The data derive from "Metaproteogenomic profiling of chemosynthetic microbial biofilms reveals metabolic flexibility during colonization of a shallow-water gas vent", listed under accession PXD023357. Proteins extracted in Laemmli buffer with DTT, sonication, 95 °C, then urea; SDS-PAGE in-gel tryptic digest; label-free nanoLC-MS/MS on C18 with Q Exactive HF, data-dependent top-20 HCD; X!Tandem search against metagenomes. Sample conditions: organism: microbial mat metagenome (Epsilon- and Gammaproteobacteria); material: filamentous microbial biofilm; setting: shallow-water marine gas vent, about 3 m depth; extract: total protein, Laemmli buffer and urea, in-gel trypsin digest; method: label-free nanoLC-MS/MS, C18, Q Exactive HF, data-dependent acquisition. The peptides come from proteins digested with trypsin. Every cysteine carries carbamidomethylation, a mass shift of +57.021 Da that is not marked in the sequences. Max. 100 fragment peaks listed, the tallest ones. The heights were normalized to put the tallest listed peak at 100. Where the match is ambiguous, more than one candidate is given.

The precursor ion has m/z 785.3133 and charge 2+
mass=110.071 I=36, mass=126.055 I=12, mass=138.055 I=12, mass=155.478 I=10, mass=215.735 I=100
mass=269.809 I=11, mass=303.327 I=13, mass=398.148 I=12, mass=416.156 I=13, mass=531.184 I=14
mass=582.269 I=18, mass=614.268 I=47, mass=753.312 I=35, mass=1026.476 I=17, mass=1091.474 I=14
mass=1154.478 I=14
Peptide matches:
1) DYHDETM[+15.9949]PM[+15.9949]EAAK [0.60]
Marked peaks: 110.071 is imm. H, 398.148 is b3-H2O, 416.156 is b3, 531.184 is b4, 753.312 is parent-CH4SO²⁺, 1154.478 is y10